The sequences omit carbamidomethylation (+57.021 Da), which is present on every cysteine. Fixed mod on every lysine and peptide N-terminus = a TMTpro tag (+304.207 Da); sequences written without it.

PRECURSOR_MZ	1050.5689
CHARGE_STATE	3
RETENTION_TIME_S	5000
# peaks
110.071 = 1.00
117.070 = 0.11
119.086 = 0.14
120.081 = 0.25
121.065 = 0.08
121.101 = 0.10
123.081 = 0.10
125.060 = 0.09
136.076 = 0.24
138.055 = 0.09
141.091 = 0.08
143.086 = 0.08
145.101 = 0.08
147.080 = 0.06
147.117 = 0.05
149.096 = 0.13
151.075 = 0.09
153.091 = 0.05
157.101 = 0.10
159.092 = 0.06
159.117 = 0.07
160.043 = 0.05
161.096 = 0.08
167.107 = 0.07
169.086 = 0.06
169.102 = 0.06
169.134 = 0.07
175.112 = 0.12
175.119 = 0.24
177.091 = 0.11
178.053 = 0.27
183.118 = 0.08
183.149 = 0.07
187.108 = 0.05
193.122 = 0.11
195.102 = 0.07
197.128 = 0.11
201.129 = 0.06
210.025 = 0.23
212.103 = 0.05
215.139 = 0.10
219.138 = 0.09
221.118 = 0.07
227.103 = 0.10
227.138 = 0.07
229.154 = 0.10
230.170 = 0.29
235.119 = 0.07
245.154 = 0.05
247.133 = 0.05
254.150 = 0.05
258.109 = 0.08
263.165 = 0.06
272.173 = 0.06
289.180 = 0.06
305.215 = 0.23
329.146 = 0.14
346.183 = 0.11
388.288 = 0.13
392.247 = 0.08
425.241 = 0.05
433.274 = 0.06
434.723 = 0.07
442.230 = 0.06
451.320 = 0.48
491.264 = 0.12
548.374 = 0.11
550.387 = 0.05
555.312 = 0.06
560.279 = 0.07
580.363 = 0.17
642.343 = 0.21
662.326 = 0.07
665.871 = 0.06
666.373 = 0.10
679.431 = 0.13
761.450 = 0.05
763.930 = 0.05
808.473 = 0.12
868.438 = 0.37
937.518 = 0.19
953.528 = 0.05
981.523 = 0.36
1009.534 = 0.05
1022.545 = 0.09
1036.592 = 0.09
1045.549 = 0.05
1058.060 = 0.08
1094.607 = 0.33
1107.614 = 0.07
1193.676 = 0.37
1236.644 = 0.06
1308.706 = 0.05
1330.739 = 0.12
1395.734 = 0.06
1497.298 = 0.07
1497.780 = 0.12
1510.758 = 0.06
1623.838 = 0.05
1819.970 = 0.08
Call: SYSPELIVHPVLDSSNAVEEVEK
Probability correct: 99%
PTMs: only the fixed ones
Elemental formula: C128[13C]14H227N29[15N]4O46
Calculated mass: 3148.6789 Da
Precursor mass error: +1.9 ppm
Matched intensity: 46%
Bond coverage: 19 of 22
From protein: ATP-dependent (S)-NAD(P)H-hydrate dehydratase (Naxd, Q9CZ42)
Residues: 114-136
Taxon: Mus musculus
Fragment ions: 451.32 -> y(1), 580.36 -> y(2), 679.43 -> y(3), 808.47 -> y(4), 937.52 -> y(5), 1036.59 -> y(6), 1107.61 -> y(7), 1308.71 -> y(9), 1395.73 -> y(10), 1510.76 -> y(11), 1623.84 -> y(12), 1819.97 -> y(14), 392.25 -> b(1), 555.31 -> b(2), 642.34 -> b(3), 868.44 -> b(5), 981.52 -> b(6), 1094.61 -> b(7), 1193.68 -> b(8), 1330.74 -> b(9), 665.87 -> b(9)²⁺, 763.93 -> b(11)²⁺, 953.53 -> a(6), 169.13 -> PV-CO internal, 197.13 -> PV internal, 227.10 -> PE internal, 235.12 -> HP internal, 425.24 -> PVLD internal, 110.07 -> imm(H), 136.08 -> imm(Y), 305.22 -> tag ion

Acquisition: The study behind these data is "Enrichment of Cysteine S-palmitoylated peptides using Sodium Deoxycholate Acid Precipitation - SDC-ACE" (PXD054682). Species listed for the study: Acyrthosiphon pisum and Mus musculus. The sample: material: tissue membrane protein fraction (pooled TMT mix of six tissues); tmt channels: kidney, heart, brain, liver, brown adipose tissue, white adipose tissue (2 replicates each), tissue mixture; extract: SDC-ACE enriched de-palmitoylated peptides; method: TMTpro labelling, high pH RP fractionation, Orbitrap Exploris 480, HCD; fraction: high pH fraction 04. Enzyme: trypsin. Frag. method: HCD.